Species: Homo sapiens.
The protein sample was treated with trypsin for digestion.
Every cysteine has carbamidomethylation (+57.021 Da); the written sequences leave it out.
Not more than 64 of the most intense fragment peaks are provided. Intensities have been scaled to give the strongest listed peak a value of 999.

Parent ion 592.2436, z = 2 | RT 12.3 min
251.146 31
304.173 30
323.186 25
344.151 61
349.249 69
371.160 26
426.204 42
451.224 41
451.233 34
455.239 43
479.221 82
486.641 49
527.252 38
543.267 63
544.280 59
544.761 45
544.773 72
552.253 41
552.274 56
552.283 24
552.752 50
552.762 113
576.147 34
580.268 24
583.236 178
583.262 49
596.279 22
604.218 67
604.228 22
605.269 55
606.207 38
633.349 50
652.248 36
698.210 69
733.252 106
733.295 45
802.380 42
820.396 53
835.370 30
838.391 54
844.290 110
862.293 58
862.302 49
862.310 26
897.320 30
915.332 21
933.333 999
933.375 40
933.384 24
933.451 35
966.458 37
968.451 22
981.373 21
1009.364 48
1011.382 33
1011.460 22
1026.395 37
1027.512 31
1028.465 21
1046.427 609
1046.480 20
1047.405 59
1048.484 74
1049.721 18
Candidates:
  HLAEEY(+79.97)GER [99%]
Precursor mass error: +1.7 ppm | Share of listed intensity explained: 55% | Cleavages seen: 6 of 8 | Source protein: WD repeat-containing protein 44 (WDR44, Q5JSH3) | Organism: Homo sapiens | Neutral mass: 1182.473 Da
What each peak is:
251.146 31 b2
304.173 30 b3-H2O
323.186 25 ?
344.151 61 y3-NH3
349.249 69 ?
371.160 26 ?
426.204 42 ?
451.224 41 ?
451.233 34 b4
455.239 43 ?
479.221 82 ?
486.641 49 ?
527.252 38 ?
543.267 63 ?
544.280 59 ?
544.761 45 ?
544.773 72 ?
552.253 41 ?
552.274 56 a5
552.283 24 ?
552.752 50 ?
552.762 113 ?
576.147 34 ?
580.268 24 b5
583.236 178 p-H2O++
583.262 49 ?
596.279 22 ?
604.218 67 y4
604.228 22 ?
605.269 55 ?
606.207 38 ?
633.349 50 ?
652.248 36 ?
698.210 69 ?
733.252 106 y5
733.295 45 ?
802.380 42 ?
820.396 53 ?
835.370 30 ?
838.391 54 ?
844.290 110 y6-H2O
862.293 58 ?
862.302 49 y6
862.310 26 b7-H2O
897.320 30 ?
915.332 21 y7-H2O
933.333 999 y7
933.375 40 ?
933.384 24 ?
933.451 35 ?
966.458 37 ?
968.451 22 ?
981.373 21 a8
1009.364 48 b8
1011.382 33 ?
1011.460 22 ?
1026.395 37 ?
1027.512 31 ?
1028.465 21 ?
1046.427 609 y8
1046.480 20 ?
1047.405 59 ?
1048.484 74 ?
1049.721 18 ?